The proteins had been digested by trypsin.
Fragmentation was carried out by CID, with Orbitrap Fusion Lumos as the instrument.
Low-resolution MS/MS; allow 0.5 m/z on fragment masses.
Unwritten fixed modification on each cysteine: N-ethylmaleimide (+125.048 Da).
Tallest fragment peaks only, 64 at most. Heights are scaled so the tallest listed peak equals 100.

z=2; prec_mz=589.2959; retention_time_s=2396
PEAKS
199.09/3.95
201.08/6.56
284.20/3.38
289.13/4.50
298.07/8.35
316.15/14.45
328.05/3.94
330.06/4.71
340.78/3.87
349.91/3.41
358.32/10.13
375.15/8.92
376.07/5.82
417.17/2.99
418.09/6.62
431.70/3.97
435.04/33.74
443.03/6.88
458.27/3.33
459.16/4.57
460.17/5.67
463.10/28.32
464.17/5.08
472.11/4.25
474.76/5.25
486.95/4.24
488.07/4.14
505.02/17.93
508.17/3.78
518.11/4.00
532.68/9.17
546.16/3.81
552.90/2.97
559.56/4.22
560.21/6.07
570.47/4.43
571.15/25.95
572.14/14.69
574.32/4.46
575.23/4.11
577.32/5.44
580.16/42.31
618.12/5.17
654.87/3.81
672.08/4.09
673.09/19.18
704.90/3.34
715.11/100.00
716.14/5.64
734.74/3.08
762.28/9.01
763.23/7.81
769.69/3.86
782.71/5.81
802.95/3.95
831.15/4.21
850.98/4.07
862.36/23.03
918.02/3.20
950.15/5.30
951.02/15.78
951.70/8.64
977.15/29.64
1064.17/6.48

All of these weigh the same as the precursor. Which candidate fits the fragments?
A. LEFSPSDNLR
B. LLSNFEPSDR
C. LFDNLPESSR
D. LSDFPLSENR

The answer is D.

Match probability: 99%
Peak identities: 201.08 = b2 | 289.13 = y2 | 298.07 = b3-H2O | 316.15 = b3 | 358.32 = y6++ | 418.09 = y3 | 435.04 = a4 | 463.10 = b4 | 464.17 = b4 M+1 | 505.02 = y4 | 532.68 = y9++ | 560.21 = b5 | 580.16 = parent-H2O++ | 618.12 = y5 | 673.09 = b6 | 715.11 = y6 | 716.14 = y6 M+1 | 862.36 = y7 | 977.15 = y8